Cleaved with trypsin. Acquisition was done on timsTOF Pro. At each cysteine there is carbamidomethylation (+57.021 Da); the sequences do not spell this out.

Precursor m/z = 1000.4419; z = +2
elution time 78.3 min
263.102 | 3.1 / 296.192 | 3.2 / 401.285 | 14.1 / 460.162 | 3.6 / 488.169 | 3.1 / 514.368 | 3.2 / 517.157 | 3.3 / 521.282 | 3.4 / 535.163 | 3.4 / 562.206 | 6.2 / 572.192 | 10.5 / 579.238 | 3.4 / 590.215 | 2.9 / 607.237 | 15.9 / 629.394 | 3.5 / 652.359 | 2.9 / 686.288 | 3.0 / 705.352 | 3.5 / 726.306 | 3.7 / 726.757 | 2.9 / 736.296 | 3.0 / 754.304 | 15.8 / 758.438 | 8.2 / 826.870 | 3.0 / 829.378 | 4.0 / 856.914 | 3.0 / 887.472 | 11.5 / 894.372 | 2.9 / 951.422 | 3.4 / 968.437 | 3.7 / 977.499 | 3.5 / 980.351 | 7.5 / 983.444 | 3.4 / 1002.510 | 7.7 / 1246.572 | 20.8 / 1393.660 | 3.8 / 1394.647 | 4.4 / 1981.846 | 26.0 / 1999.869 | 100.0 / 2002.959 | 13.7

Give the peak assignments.
401.285 = y3, 514.368 = y4, 629.394 = y5, 758.438 = y6, 887.472 = y7, 1002.510 = y8, 1246.572 = y10, 1393.660 = y11, 460.162 = b4, 607.237 = b5, 754.304 = b6, 590.215 = b5-NH3, 736.296 = b6-H2O, 980.351 = b8-H2O, 579.238 = a5, 726.306 = a6, 1999.869 = prec

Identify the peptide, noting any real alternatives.
TNEDFFDEDEEDIIIR
Confidence in the match: 99%